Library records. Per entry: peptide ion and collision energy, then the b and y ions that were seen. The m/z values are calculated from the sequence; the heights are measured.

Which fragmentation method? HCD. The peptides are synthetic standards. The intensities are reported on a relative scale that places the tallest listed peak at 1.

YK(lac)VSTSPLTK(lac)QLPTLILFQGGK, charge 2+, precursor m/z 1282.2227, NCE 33
147.113 <0.03> (y1)
204.134 <0.03> (y2)
261.156 <0.20> (y3)
364.187 <1.00> (b2)
389.214 <0.24> (y4)
463.255 <0.38> (b3)
536.283 <0.38> (y5)
550.287 <0.10> (b4)
649.367 <0.54> (y6)
762.451 <0.16> (y7)
835.420 <0.10> (b7)
875.535 <0.11> (y8)
913.543 <0.05> (y16++)
1073.635 <1.00> (y10)
1186.719 <0.30> (y11)
1314.778 <0.12> (y12)
1514.894 <0.09> (y13)
1615.942 <0.07> (y14)
1826.079 <0.16> (y16)
1913.111 <0.04> (y17)

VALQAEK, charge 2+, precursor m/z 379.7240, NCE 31
147.113 <0.17> (y1)
171.113 <0.59> (b2)
238.129 <0.01> (y4++)
276.155 <0.12> (y2)
284.197 <0.02> (b3)
294.671 <0.07> (y5++)
330.190 <0.03> (y6++)
347.193 <0.32> (y3)
412.255 <0.02> (b4)
475.251 <0.22> (y4)
483.293 <0.01> (b5)
588.335 <0.98> (y5)
612.335 <0.01> (b6)
659.372 <1.00> (y6)

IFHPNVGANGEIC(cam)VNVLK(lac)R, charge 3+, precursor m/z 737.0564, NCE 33
175.119 <0.39> (y1)
261.160 <0.09> (b2)
375.235 <0.21> (y2)
398.219 <0.23> (b3)
488.319 <0.41> (y3)
504.257 <0.11> (b10++)
587.388 <0.19> (y4)
701.430 <1.00> (y5)
708.383 <0.37> (b6)
765.404 <0.12> (b7)
800.499 <0.55> (y6)
836.441 <0.17> (b8)
917.967 <0.21> (b17++)
950.484 <0.10> (b9)
1007.506 <0.18> (b10)
1136.548 <0.68> (b11)
1202.656 <0.06> (y9)
1249.632 <0.24> (b12)

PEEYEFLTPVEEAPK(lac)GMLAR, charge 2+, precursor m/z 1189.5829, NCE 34
175.119 <0.27> (y1)
227.103 <0.31> (b2)
356.145 <0.59> (b3)
519.209 <0.16> (b4)
648.251 <0.17> (b5)
795.320 <0.10> (b6)
844.471 <0.14> (y7)
915.508 <0.20> (y8)
1044.551 <0.09> (y9)
1173.593 <0.15> (y10)
1369.714 <1.00> (y12)
1470.762 <0.23> (y13)
1583.846 <0.21> (y14)
1730.915 <0.09> (y15)

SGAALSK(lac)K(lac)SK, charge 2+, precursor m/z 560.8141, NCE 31
145.061 <0.33> (b2)
147.113 <0.27> (y1)
216.098 <1.00> (b3)
234.145 <0.11> (y2)
287.135 <0.35> (b4)
361.208 <0.06> (y5++)
400.219 <0.09> (b5)
417.750 <0.10> (y6++)
434.261 <0.16> (y3)
453.269 <0.08> (y7++)
487.251 <0.02> (b6)
488.787 <0.02> (y8++)
517.298 <0.03> (y9++)
634.377 <0.18> (y4)
721.409 <0.95> (y5)
834.493 <0.51> (y6)
905.530 <0.27> (y7)
974.515 <0.05> (b9)
976.567 <0.09> (y8)
1033.589 <0.01> (y9)

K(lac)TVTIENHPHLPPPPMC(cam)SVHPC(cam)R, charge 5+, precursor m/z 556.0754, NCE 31
175.119 <0.42> (y1)
302.171 <0.32> (b2)
410.547 <0.07> (b10+++)
448.242 <0.36> (b11+++)
480.593 <0.53> (b12+++)
498.261 <0.02> (b8++)
512.944 <0.07> (b13+++)
562.267 <0.30> (y14+++)
569.261 <0.03> (y4)
594.618 <0.02> (y15+++)
615.317 <0.80> (b10++)
615.371 <0.04> (b5)
669.299 <0.02> (y11++)
671.859 <1.00> (b11++)
817.438 <0.02> (b14++)
995.516 <0.09> (b8)
1055.016 <0.02> (b18++)
1229.627 <0.02> (b10)

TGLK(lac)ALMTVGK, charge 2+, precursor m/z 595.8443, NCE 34
147.113 <0.86> (y1)
159.076 <0.29> (b2)
204.134 <0.47> (y2)
272.160 <0.28> (b3)
303.203 <0.22> (y3)
404.250 <0.41> (y4)
460.268 <0.17> (y8++)
472.277 <0.54> (b4)
535.291 <0.21> (y5)
648.375 <0.54> (y6)
719.412 <1.00> (y7)
919.528 <0.77> (y8)
1032.612 <0.13> (y9)
1089.634 <0.06> (y10)

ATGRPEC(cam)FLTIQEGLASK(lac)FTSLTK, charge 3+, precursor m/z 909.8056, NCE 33
147.113 <0.18> (y1)
173.092 <0.07> (b2)
230.114 <0.09> (b3)
248.160 <0.37> (y2)
361.245 <0.16> (y3)
386.215 <0.16> (b4)
448.277 <0.44> (y4)
492.274 <0.04> (y8++)
527.793 <0.03> (y9++)
549.324 <0.43> (y5)
612.310 <0.14> (b6)
696.393 <0.65> (y6)
780.877 <0.15> (b14++)
896.509 <0.34> (y7)
978.538 <0.11> (y17++)
983.541 <1.00> (y8)
1032.493 <0.03> (b9)
1054.578 <1.00> (y9)
1090.046 <0.04> (b19++)
1167.662 <0.21> (y10)
1171.601 <0.06> (y20++)
1224.683 <0.79> (y11)
1353.726 <0.44> (y12)
1374.683 <0.09> (b12)
1481.785 <0.26> (y13)
1560.748 <0.14> (b14)
1594.869 <0.06> (y14)
1695.916 <0.04> (y15)